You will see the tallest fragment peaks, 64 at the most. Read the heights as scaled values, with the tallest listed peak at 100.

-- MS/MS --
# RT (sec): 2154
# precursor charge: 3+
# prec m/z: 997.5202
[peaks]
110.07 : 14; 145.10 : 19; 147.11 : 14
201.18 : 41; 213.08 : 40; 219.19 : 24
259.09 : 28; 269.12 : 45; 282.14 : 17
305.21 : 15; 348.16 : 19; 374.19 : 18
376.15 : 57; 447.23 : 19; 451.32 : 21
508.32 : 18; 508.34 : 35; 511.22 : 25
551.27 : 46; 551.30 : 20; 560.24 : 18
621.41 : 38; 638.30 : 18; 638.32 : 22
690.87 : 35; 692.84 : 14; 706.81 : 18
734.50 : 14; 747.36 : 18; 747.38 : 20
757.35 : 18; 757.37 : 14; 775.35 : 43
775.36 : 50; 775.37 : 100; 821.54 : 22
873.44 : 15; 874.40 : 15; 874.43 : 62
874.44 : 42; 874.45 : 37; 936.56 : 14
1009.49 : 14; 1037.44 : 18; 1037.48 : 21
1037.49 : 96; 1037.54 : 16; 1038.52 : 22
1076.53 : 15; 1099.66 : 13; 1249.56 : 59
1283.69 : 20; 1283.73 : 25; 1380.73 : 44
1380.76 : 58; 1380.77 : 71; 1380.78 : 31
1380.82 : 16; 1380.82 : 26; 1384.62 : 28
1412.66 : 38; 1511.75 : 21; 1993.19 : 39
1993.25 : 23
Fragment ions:
775.37 b_4
1037.49 b_6
1380.77 y_10
1249.56 b_8
376.15 internal YPD
551.27 b_2
874.44 b_5
621.41 y_3
1412.66 b_9
508.34 y_2
1283.73 y_9
638.32 b_3
821.54 y_5
451.32 y_1
747.38 a_4
348.16 internal PSY
560.24 internal PPSYD
757.35 b_4-H2O
747.36 b_10-H2O 2+
282.14 internal PPS
936.56 y_6
110.07 Imm-H
734.50 y_4
Peptide matches:
1. [iTRAQ8plex]-MDSHVYPDYVVPPSYDSLLGK[iTRAQ8plex], probability 0.99
Modifications: an iTRAQ 8-plex tag on the N-terminus and an iTRAQ 8-plex tag on K21
Elemental formula: C123[13C]14H208N30[15N]2O40S
Theoretical neutral mass: 2989.5357 Da
Precursor mass error: +1.0 ppm
Backbone bonds with an ion: 15 of 20
Measured neutral mass: 2989.539 Da

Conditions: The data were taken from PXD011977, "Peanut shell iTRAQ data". Organism of origin: Arachis hypogaea. Sample details: run type: fraction series; material: shell; extract: high-pH reversed-phase peptide fraction; itraq channels: mixed treatment conditions. Proteolysis: trypsin. MS used: TripleTOF 5600.